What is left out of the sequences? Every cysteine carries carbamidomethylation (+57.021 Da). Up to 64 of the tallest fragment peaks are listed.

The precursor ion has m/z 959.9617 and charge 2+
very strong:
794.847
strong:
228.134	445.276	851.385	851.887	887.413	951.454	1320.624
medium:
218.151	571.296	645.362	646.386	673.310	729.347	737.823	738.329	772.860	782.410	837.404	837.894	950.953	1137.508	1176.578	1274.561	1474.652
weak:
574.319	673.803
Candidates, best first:
* LNFSHGSHEQHAENIAK, 0.99
Molecular formula: C82H123N27O27; Monoisotopic mass: 1917.9082 Da; Error: +0.4 ppm; Bonds covered: 11 of 16; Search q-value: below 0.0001; Protein: Pyruvate kinase (pyk, Q1CYU9); Residues: 33-49; Protein's organism: Myxococcus xanthus; Neutral mass: 1917.909 Da; Order taken from the database: L1-N2, G6-S7, H8-Q10, A16-K17
Assignments:
218.151: y2
445.276: y4
574.319: y5
645.362: y6
782.410: y7
1176.578: y10
1320.624: y12
729.347: y13(2+)
772.860: y14(2+)
228.134: b2
1137.508: b10
1274.561: b11
673.310: b12(2+)
1474.652: b13
737.823: b13(2+)
794.847: b14(2+)
851.385: b15(2+)
837.404: y15-18(2+)
837.894: y15-17(2+)
950.953: precursor-18(2+)
951.454: precursor-17(2+)
738.329: b13(2+) M+1
851.887: b15(2+) M+1

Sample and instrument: The sample was obtained from Myxococcus xanthus DK 1622. The study asks how PilY1 and four minor pilins contribute to type IVa pilus extension in Myxococcus xanthus. Label-free proteomics was used on whole-cell extracts of cells grown on CTT agar and on pull-downs of tagged PilY1.3 or PilW3 against tagged GFP controls, to find interaction partners within the pilus machine. Conditions of this sample: strain: DK1622 derivative. Digestion was done with trypsin. The mass spectrometer used for acquisition was Q Exactive.